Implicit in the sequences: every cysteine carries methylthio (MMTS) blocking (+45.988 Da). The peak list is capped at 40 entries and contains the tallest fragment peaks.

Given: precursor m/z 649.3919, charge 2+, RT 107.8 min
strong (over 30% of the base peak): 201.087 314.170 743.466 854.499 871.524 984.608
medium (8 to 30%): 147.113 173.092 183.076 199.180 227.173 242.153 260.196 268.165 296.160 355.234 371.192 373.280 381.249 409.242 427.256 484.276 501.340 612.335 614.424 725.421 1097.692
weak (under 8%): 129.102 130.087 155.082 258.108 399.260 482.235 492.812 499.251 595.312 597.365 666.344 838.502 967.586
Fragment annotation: -
Possible peptides: unidentified

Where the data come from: The protease here was trypsin. Tandem mass spectra were obtained on LTQ Orbitrap Elite.